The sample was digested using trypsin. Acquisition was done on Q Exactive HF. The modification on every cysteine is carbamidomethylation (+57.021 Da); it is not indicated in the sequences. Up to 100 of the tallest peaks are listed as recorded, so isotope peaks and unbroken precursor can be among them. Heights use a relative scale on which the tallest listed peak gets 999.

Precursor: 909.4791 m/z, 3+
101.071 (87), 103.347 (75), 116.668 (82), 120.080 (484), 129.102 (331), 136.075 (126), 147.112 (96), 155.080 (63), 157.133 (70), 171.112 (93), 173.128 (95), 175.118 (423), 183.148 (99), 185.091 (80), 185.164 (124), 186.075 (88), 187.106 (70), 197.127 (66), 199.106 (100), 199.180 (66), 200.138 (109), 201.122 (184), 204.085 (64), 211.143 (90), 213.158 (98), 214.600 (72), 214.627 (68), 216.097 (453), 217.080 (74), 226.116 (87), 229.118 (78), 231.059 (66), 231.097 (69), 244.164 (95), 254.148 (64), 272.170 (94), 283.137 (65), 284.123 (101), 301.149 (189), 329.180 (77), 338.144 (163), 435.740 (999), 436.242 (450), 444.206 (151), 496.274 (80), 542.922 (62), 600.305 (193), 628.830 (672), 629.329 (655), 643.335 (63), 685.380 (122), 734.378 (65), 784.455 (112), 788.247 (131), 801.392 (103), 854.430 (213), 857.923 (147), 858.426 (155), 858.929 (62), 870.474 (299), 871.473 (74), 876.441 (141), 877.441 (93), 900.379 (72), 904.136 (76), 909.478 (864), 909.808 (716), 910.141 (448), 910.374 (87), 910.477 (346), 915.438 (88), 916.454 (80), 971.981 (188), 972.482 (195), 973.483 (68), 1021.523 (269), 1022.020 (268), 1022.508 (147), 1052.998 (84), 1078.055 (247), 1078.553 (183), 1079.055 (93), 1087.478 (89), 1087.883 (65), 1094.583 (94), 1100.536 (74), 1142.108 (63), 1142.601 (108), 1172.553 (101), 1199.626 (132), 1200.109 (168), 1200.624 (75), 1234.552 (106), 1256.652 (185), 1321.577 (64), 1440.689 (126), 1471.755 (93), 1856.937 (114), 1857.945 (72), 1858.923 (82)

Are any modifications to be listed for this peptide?
Yes. To report: deamidation on N13.

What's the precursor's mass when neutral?
By the relation M = (m/z − 1.00728) × 3, M is 2725.415 Da.

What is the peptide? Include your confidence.
TNLDKLVIDLETN(deam)GTLDPEEAIRR
Certainty: firm, 98%
Alternatives: none in contention

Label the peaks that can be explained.
175.118 → y1
216.097 → b2
329.180 → b3
435.740 → y7²⁺
436.242 → y7²⁺ 13C
444.206 → b4
628.830 → y11²⁺
629.329 → y11²⁺ 13C
685.380 → b6
784.455 → b7
801.392 → y14²⁺
857.923 → y15²⁺
858.426 → y15²⁺ 13C
858.929 → y15²⁺ 13C2
870.474 → y7
871.473 → y7 13C
909.478 → precursor³⁺
909.808 → precursor³⁺ 13C
910.141 → precursor³⁺ 13C2
910.477 → precursor³⁺ 13C3
915.438 → y16²⁺
971.981 → y17²⁺
972.482 → y17²⁺ 13C
1021.523 → y18²⁺
1022.020 → y18²⁺ 13C
1078.055 → y19²⁺
1078.553 → y19²⁺ 13C
1079.055 → y19²⁺ 13C2
1142.108 → y20²⁺
1142.601 → y20²⁺ 13C
1199.626 → y10
1200.624 → y10 13C
1256.652 → y11
1856.937 → b17
1857.945 → b17 13C

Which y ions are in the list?
y1, y7, y10, y11, y14, y15, y16, y17, y18, y19 and y20.

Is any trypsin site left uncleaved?
2; cleavage was missed after K5 and R23.

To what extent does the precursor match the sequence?
m/z calculated: 909.4784. Resulting error: +0.8 ppm.

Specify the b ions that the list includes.
b2, b3, b4, b6, b7 and b17.